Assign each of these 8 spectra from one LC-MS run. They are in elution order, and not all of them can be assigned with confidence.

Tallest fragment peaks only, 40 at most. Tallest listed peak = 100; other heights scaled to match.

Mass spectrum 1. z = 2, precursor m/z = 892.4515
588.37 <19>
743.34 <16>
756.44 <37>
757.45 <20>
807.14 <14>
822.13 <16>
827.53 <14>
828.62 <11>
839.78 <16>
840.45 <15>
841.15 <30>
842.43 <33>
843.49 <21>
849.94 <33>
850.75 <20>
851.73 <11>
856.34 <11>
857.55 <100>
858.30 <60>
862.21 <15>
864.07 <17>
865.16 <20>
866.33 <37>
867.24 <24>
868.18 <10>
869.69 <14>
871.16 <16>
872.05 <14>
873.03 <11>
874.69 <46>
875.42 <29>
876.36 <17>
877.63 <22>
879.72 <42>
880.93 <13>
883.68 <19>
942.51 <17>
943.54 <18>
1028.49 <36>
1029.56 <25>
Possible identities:
#1 (+43.01)-QTAASAGLVDAPAPSAASR	uncertain, 40%
Observed mass: 1782.888 Da
Assignments:
588.37 <19> y6
743.34 <16> b8
756.44 <37> y8
757.45 <20> y8 M+1
807.14 <14> y18(2+)
822.13 <16> unassigned
827.53 <14> y9
828.62 <11> unassigned
839.78 <16> unassigned
840.45 <15> unassigned
841.15 <30> unassigned
842.43 <33> b9
843.49 <21> b9 M+1
849.94 <33> unassigned
850.75 <20> unassigned
851.73 <11> unassigned
856.34 <11> unassigned
857.55 <100> unassigned
858.30 <60> unassigned
862.21 <15> unassigned
864.07 <17> unassigned
865.16 <20> unassigned
866.33 <37> unassigned
867.24 <24> unassigned
868.18 <10> unassigned
869.69 <14> unassigned
871.16 <16> unassigned
872.05 <14> unassigned
873.03 <11> unassigned
874.69 <46> unassigned
875.42 <29> unassigned
876.36 <17> unassigned
877.63 <22> unassigned
879.72 <42> unassigned
880.93 <13> unassigned
883.68 <19> precursor-18(2+)
942.51 <17> y10
943.54 <18> unassigned
1028.49 <36> b11
1029.56 <25> b11 M+1

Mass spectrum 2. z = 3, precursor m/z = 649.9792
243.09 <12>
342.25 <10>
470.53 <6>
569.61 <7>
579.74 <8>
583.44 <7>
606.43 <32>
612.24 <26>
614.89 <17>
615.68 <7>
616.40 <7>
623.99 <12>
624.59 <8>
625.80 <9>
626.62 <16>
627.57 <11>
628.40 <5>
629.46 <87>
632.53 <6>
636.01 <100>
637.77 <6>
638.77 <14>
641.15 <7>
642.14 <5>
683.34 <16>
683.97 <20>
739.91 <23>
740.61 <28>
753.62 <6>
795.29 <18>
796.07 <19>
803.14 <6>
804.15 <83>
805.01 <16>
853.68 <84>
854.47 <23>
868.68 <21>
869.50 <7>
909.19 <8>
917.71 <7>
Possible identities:
#1 (+43.01)-AQVQLDSDHLEEDIHR	outside chance, 35%
Observed mass: 1946.916 Da
Assignments:
243.09 <12> b2
342.25 <10> b3
470.53 <6> unassigned
569.61 <7> y14(3+)
579.74 <8> unassigned
583.44 <7> b5
606.43 <32> unassigned
612.24 <26> y15(3+)
614.89 <17> unassigned
615.68 <7> unassigned
616.40 <7> unassigned
623.99 <12> unassigned
624.59 <8> unassigned
625.80 <9> y10(2+)
626.62 <16> unassigned
627.57 <11> unassigned
628.40 <5> unassigned
629.46 <87> unassigned
632.53 <6> unassigned
636.01 <100> unassigned
637.77 <6> unassigned
638.77 <14> unassigned
641.15 <7> unassigned
642.14 <5> unassigned
683.34 <16> y11(2+)
683.97 <20> unassigned
739.91 <23> y12(2+)
740.61 <28> unassigned
753.62 <6> unassigned
795.29 <18> unassigned
796.07 <19> unassigned
803.14 <6> unassigned
804.15 <83> y13(2+)
805.01 <16> unassigned
853.68 <84> y14(2+)
854.47 <23> unassigned
868.68 <21> unassigned
869.50 <7> unassigned
909.19 <8> unassigned
917.71 <7> y15(2+)

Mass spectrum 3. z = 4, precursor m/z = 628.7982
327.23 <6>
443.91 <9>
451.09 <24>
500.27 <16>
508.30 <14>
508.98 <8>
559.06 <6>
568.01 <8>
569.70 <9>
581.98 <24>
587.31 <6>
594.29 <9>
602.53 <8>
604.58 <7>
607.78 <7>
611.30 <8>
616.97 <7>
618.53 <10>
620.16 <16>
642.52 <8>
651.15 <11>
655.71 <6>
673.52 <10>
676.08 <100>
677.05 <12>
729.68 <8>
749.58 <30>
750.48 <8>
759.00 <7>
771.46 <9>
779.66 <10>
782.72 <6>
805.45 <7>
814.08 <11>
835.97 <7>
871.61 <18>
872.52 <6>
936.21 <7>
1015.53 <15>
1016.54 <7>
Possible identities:
#1 (+57.02)-LRFPAEDEFPDLSSHNNHMAK	outside chance, 35%
Observed mass: 2511.164 Da
Assignments:
327.23 <6> b2
443.91 <9> b7(2+)
451.09 <24> y12(3+)
500.27 <16> y13(3+)
508.30 <14> b8(2+)
508.98 <8> unassigned
559.06 <6> unassigned
568.01 <8> unassigned
569.70 <9> y10(2+)
581.98 <24> b9(2+)
587.31 <6> unassigned
594.29 <9> unassigned
602.53 <8> unassigned
604.58 <7> unassigned
607.78 <7> unassigned
611.30 <8> unassigned
616.97 <7> unassigned
618.53 <10> y11-18(2+) or y16-18(3+)
620.16 <16> unassigned
642.52 <8> b5
651.15 <11> unassigned
655.71 <6> unassigned
673.52 <10> unassigned
676.08 <100> y12(2+)
677.05 <12> unassigned
729.68 <8> y19(3+)
749.58 <30> y13(2+)
750.48 <8> unassigned
759.00 <7> unassigned
771.46 <9> b6
779.66 <10> unassigned
782.72 <6> unassigned
805.45 <7> unassigned
814.08 <11> y14(2+)
835.97 <7> unassigned
871.61 <18> y15(2+)
872.52 <6> unassigned
936.21 <7> y16(2+)
1015.53 <15> b8
1016.54 <7> b8 M+1

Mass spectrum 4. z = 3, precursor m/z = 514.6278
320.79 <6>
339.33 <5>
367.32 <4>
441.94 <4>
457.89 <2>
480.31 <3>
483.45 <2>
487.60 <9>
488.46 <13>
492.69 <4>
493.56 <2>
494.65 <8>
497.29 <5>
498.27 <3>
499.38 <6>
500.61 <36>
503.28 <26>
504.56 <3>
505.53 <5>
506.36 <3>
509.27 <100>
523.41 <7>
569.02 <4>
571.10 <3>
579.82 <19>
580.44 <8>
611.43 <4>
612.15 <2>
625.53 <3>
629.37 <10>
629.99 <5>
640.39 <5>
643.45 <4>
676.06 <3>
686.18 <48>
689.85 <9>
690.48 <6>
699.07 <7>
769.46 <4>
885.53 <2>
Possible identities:
#1 (+43.01)-KLVLYLEHNLEK	probable, 85%
Calculated mass: 1540.8613 Da; Cleavages seen: 8 of 11; Observed mass: 1540.862 Da
Assignments:
320.79 <6> unassigned
339.33 <5> unassigned
367.32 <4> unassigned
441.94 <4> y7(2+)
457.89 <2> unassigned
480.31 <3> b4-17
483.45 <2> unassigned
487.60 <9> unassigned
488.46 <13> unassigned
492.69 <4> unassigned
493.56 <2> unassigned
494.65 <8> unassigned
497.29 <5> b4
498.27 <3> unassigned
499.38 <6> unassigned
500.61 <36> unassigned
503.28 <26> y4
504.56 <3> unassigned
505.53 <5> unassigned
506.36 <3> unassigned
509.27 <100> unassigned
523.41 <7> y8(2+)
569.02 <4> unassigned
571.10 <3> unassigned
579.82 <19> y9(2+)
580.44 <8> unassigned
611.43 <4> unassigned
612.15 <2> unassigned
625.53 <3> unassigned
629.37 <10> y10(2+)
629.99 <5> unassigned
640.39 <5> y5
643.45 <4> unassigned
676.06 <3> unassigned
686.18 <48> y11(2+)
689.85 <9> b11-17(2+) or b11-18(2+)
690.48 <6> unassigned
699.07 <7> unassigned
769.46 <4> y6
885.53 <2> unassigned

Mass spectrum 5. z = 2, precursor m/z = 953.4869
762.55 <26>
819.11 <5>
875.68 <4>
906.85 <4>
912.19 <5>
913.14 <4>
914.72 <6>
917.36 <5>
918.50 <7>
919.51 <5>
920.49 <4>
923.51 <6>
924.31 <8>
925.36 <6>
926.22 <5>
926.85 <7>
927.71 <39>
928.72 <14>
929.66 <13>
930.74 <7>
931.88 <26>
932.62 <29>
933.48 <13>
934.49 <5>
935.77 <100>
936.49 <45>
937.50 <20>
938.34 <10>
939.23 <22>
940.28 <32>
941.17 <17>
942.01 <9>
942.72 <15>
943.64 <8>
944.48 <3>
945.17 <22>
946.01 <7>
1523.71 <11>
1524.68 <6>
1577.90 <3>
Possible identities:
#1 (+43.01)-LLLPGWC(+57.02)HLTVEDGPR	uncertain, 40%
Observed mass: 1904.959 Da
Assignments:
762.55 <26> y13(2+)
819.11 <5> y14(2+)
875.68 <4> y15(2+)
906.85 <4> unassigned
912.19 <5> unassigned
913.14 <4> unassigned
914.72 <6> unassigned
917.36 <5> unassigned
918.50 <7> unassigned
919.51 <5> unassigned
920.49 <4> unassigned
923.51 <6> unassigned
924.31 <8> unassigned
925.36 <6> unassigned
926.22 <5> unassigned
926.85 <7> unassigned
927.71 <39> unassigned
928.72 <14> unassigned
929.66 <13> unassigned
930.74 <7> unassigned
931.88 <26> unassigned
932.62 <29> unassigned
933.48 <13> unassigned
934.49 <5> unassigned
935.77 <100> unassigned
936.49 <45> unassigned
937.50 <20> unassigned
938.34 <10> unassigned
939.23 <22> unassigned
940.28 <32> unassigned
941.17 <17> unassigned
942.01 <9> unassigned
942.72 <15> unassigned
943.64 <8> unassigned
944.48 <3> unassigned
945.17 <22> unassigned
946.01 <7> unassigned
1523.71 <11> y13
1524.68 <6> y13 M+1
1577.90 <3> b13

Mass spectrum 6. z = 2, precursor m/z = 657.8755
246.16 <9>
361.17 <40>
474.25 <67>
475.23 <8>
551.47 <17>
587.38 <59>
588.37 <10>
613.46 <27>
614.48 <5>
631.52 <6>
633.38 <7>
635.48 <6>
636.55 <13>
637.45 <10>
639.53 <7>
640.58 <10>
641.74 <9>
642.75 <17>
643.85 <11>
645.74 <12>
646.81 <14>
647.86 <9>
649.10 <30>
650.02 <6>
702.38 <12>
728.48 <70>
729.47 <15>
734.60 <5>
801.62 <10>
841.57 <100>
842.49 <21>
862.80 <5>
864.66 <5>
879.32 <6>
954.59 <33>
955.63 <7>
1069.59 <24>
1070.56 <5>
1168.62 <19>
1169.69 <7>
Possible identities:
#1 (+43.01)-GLFIIDPNGVVK	probable, 90%
Calculated mass: 1313.7343 Da; Cleavages seen: 7 of 11; Observed mass: 1313.736 Da
Assignments:
246.16 <9> y2
361.17 <40> b3
474.25 <67> b4
475.23 <8> b4 M+1
551.47 <17> y10(2+)
587.38 <59> b5
588.37 <10> b5 M+1
613.46 <27> y6
614.48 <5> y6 M+1
631.52 <6> unassigned
633.38 <7> unassigned
635.48 <6> unassigned
636.55 <13> unassigned
637.45 <10> unassigned
639.53 <7> unassigned
640.58 <10> unassigned
641.74 <9> unassigned
642.75 <17> unassigned
643.85 <11> unassigned
645.74 <12> unassigned
646.81 <14> unassigned
647.86 <9> unassigned
649.10 <30> precursor-18(2+)
650.02 <6> unassigned
702.38 <12> b6
728.48 <70> y7
729.47 <15> y7 M+1
734.60 <5> unassigned
801.62 <10> unassigned
841.57 <100> y8
842.49 <21> y8 M+1
862.80 <5> unassigned
864.66 <5> unassigned
879.32 <6> unassigned
954.59 <33> y9
955.63 <7> y9 M+1
1069.59 <24> b10
1070.56 <5> b10 M+1
1168.62 <19> b11
1169.69 <7> b11 M+1

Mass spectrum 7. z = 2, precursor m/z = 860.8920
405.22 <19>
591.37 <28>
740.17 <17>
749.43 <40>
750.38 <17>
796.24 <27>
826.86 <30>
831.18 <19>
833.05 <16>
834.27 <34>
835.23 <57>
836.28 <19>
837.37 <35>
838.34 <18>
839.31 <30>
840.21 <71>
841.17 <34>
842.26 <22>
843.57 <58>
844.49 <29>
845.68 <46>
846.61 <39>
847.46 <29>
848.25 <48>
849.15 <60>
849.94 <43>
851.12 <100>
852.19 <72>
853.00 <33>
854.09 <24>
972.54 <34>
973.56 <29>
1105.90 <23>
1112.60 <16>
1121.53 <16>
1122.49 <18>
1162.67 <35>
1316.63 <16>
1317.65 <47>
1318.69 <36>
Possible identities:
#1 (+43.01)-SLC(+57.02)PVSWVSAWDDR	favoured, 80%
Observed mass: 1719.769 Da
Assignments:
405.22 <19> y3
591.37 <28> y4
740.17 <17> unassigned
749.43 <40> y6
750.38 <17> y6 M+1
796.24 <27> y13(2+)
826.86 <30> unassigned
831.18 <19> unassigned
833.05 <16> unassigned
834.27 <34> unassigned
835.23 <57> unassigned
836.28 <19> unassigned
837.37 <35> unassigned
838.34 <18> unassigned
839.31 <30> unassigned
840.21 <71> unassigned
841.17 <34> unassigned
842.26 <22> unassigned
843.57 <58> unassigned
844.49 <29> unassigned
845.68 <46> unassigned
846.61 <39> unassigned
847.46 <29> unassigned
848.25 <48> unassigned
849.15 <60> unassigned
849.94 <43> unassigned
851.12 <100> unassigned
852.19 <72> unassigned
853.00 <33> unassigned
854.09 <24> unassigned
972.54 <34> b8
973.56 <29> unassigned
1105.90 <23> unassigned
1112.60 <16> b10-18
1121.53 <16> y9
1122.49 <18> unassigned
1162.67 <35> unassigned
1316.63 <16> b11
1317.65 <47> y11
1318.69 <36> y11 M+1

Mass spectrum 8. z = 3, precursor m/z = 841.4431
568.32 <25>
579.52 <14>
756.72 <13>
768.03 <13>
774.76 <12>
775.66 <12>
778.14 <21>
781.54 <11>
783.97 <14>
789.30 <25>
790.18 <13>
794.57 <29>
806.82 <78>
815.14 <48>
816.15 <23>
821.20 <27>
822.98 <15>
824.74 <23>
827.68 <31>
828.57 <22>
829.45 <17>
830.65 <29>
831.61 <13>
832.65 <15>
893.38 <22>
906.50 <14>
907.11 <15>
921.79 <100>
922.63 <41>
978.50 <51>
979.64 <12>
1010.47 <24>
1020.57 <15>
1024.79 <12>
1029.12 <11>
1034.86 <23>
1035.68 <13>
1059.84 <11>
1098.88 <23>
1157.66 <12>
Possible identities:
#1 (+43.01)-VLAQLLGMVC(+57.02)EVRPQVHPNYR	outside chance, 35%
Observed mass: 2521.307 Da
Assignments:
568.32 <25> b5
579.52 <14> unassigned
756.72 <13> y19(3+) or b13(2+)
768.03 <13> unassigned
774.76 <12> unassigned
775.66 <12> unassigned
778.14 <21> y12(2+)
781.54 <11> unassigned
783.97 <14> unassigned
789.30 <25> unassigned
790.18 <13> unassigned
794.57 <29> unassigned
806.82 <78> unassigned
815.14 <48> unassigned
816.15 <23> unassigned
821.20 <27> unassigned
822.98 <15> unassigned
824.74 <23> unassigned
827.68 <31> y13(2+)
828.57 <22> unassigned
829.45 <17> unassigned
830.65 <29> unassigned
831.61 <13> unassigned
832.65 <15> unassigned
893.38 <22> y14(2+)
906.50 <14> unassigned
907.11 <15> unassigned
921.79 <100> y15(2+)
922.63 <41> unassigned
978.50 <51> unassigned
979.64 <12> unassigned
1010.47 <24> y8
1020.57 <15> unassigned
1024.79 <12> unassigned
1029.12 <11> unassigned
1034.86 <23> y17(2+)
1035.68 <13> unassigned
1059.84 <11> unassigned
1098.88 <23> y18(2+)
1157.66 <12> unassigned

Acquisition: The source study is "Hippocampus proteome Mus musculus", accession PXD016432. The sample comes from Mus musculus. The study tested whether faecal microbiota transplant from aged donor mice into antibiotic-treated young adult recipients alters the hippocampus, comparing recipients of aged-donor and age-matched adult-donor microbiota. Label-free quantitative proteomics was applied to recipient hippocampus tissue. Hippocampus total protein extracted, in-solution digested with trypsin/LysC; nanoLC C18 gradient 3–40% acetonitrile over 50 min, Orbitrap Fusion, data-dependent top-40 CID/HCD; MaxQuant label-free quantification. The peptides result from digestion with trypsin. Instrument: Orbitrap Fusion ETD; fragmentation: CID. Expect fragment mass errors of up to 0.5 m/z.